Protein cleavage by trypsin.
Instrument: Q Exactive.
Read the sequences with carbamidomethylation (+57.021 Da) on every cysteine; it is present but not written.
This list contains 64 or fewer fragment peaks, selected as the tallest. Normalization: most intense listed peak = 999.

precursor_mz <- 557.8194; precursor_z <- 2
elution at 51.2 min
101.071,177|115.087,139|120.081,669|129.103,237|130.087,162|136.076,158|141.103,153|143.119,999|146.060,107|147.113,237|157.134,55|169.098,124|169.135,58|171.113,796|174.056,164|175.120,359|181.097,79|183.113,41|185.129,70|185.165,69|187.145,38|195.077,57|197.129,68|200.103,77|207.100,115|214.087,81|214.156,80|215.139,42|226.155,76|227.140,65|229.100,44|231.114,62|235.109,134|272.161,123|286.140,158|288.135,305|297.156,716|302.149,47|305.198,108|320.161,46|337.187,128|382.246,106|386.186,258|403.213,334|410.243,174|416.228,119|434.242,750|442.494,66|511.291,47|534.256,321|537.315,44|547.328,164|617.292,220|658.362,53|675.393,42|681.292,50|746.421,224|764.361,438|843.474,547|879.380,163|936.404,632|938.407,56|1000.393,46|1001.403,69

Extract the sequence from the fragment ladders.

The precursor is at m/z 557.8194, its charge is 2+, and its neutral mass is 1113.624 Da.

y ions in order from the C-terminus, measured from water plus a proton (19.018):
y1 147.113: +128.095 = K
y2 337.187: +190.074 = W(+3.99)
y3 434.242: +97.055 = P
y4 547.328: +113.086 = L/I
y6 746.421: +199.093 = possibly A + Q
y7 843.474: +97.053 = P
Interval from the last y ion to the full peptide (MH+): 271.16 = an unresolved gap

Beginning at a proton (1.007), read the b ions from the N-terminus:
b2 171.113: +170.106 = possibly A + V, or G + L/I
b3 272.161: +101.048 = T

Sequence with mass gaps: [170.106 Da]TP[199.093 Da]LPW(kyn)K. L is written for L/I.

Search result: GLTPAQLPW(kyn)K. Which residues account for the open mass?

GL weighs 170.106, for the gap of 170.106.
AQ weighs 199.096, for the gap of 199.093.
The peptide's calculated mass is 1113.618 Da.

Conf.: 90%
Annotated peaks: 143.12 = a2, 171.11 = b2, 434.24 = y3, 297.16 = PAQ internal, 843.47 = y7, 147.11 = y1, 129.10 = y1-H2O, 746.42 = y6, 101.07 = Imm-Q, 410.24 = PAQL internal, 547.33 = y4, 130.09 = y1-NH3, 337.19 = y2, 272.16 = b3, 416.23 = y3-H2O, 658.36 = y5-NH3, 320.16 = y2-NH3